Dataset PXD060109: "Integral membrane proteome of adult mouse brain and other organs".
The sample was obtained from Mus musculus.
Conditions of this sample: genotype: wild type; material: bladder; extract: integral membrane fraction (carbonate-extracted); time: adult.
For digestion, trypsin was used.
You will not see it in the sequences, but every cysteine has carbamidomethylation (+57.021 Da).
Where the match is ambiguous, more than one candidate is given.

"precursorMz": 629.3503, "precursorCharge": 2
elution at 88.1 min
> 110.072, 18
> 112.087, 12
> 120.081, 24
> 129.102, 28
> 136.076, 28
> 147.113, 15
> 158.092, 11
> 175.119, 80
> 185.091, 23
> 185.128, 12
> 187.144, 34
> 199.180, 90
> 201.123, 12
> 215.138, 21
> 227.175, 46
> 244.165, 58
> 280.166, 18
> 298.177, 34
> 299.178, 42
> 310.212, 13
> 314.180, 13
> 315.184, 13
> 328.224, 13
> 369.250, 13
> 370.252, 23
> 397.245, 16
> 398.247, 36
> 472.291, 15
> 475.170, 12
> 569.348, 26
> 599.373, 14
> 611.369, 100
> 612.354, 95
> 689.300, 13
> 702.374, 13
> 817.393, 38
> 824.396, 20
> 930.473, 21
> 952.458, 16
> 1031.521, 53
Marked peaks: y1 +K = 147.113, y2 +P = 244.165, y6 = 702.374, y7 +D = 817.393, y8 +L = 930.473, y9 +T = 1031.521, b2 +LL = 227.175, b3 +T = 328.224, y1-H2O = 129.102, b3-H2O = 310.212, a2 = 199.180, int(DTEE) = 475.170
Candidate sequences:
- LLTLDTEEVPK | 99%
Mods: none
Mass error: -0.3 ppm
Bonds covered: 6 of 10
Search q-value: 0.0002
Protein match: Tetraspanin-18 (Tspan18, Q80WR1)
Order not shown by the fragments: T6-V9